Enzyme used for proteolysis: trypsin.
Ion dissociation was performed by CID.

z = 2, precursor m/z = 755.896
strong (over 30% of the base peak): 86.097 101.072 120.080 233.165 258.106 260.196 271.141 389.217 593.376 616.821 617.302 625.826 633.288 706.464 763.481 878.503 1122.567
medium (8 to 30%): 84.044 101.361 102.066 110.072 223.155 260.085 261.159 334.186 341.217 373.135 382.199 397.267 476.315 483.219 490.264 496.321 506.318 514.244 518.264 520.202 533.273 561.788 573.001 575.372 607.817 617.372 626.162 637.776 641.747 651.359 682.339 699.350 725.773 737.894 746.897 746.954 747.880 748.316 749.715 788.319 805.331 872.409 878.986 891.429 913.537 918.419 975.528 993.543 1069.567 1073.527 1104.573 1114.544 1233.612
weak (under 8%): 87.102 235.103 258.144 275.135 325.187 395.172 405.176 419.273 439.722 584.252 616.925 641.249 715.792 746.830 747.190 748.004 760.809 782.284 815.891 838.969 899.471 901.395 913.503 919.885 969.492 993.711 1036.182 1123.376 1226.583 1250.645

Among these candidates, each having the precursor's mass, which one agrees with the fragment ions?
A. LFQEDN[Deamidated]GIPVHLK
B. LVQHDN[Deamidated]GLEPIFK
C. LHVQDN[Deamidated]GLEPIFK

The answer is A.

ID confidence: secure
Fragment assignments:
Imm-E-18: 84.044
Imm-L/I: 86.097
Imm-L/I+i: 87.102
Imm-Q: 101.072
Imm-H: 110.072
Imm-F: 120.080
a2: 233.165
QE internal: 258.106
y2: 260.196
b2: 261.159
PVH internal: 334.186
QED internal: 373.135
b3: 389.217
FQE internal: 405.176
a4: 490.264
y4: 496.321
b4: 518.264
FQED internal: 520.202
y10^2: 561.788
y5: 593.376
y11-18^2: 616.821
b11-18^2: 617.302
y11^2: 625.826
b5: 633.288
y12^2: 699.350
y6: 706.464
parent-18^2: 746.897
b6: 748.316
y7: 763.481
b7-17: 788.319
b7: 805.331
y8: 878.503
b8-17: 901.395
b8: 918.419
y9-18: 975.528
y9: 993.543
y10-18: 1104.573
b10: 1114.544
y10: 1122.567
b11-18: 1233.612
y11: 1250.645